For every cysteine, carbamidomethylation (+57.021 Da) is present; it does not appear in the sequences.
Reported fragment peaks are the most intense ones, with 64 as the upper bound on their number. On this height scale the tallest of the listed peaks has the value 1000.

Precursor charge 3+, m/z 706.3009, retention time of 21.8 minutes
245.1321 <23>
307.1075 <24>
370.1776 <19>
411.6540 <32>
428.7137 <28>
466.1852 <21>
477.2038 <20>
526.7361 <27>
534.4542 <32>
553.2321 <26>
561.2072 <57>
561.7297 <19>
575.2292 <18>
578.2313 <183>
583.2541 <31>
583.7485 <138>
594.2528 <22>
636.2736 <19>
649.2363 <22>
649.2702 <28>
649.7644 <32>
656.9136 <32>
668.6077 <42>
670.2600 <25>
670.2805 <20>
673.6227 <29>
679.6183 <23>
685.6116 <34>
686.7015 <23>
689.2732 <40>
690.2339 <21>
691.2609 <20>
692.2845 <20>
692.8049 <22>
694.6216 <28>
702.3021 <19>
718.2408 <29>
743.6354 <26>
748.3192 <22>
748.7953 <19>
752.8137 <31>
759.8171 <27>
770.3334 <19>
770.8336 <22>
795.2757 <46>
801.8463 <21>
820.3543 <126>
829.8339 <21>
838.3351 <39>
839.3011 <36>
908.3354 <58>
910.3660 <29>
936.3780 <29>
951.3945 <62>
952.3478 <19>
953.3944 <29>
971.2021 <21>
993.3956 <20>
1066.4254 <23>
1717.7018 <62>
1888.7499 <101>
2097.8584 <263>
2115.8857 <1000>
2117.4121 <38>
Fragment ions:
y4	578.2313
y6	820.3543
y7	951.3945
y8	1066.4254
y9²⁺	583.2541
y12²⁺	759.8171
y14	1717.7018
b8	839.3011
y4-NH3	561.2072
y5-H2O	689.2732
y5-NH3	690.2339
y16-H2O²⁺	936.3780
y17-H2O²⁺	993.3956
Call: LNGDAQDTIVDMLENCER, carrying an aluminium ion in place of three protons (+23.958 Da) at an undetermined site
Match probability: 0.40
Measured neutral mass: 2115.881 Da

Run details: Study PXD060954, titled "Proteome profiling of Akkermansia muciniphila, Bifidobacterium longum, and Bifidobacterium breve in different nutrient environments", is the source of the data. The sample was obtained from Akkermansia muciniphila ATCC BAA-835. Cell pellets lysed in 8 M urea, reduced, FASP alkylation and trypsin digestion, C18 ZipTip desalting; nanoElute C18 (25 cm Aurora) separation on a timsTOF Pro in positive DDA-PASEF mode; spectral counting (NSAF) quantification. Sample conditions: strain: ATCC BAA-835; treatment: monoculture; medium: BHI base medium; material: cell pellet; time: 24 h. The protease used was trypsin. Instrument: timsTOF Pro.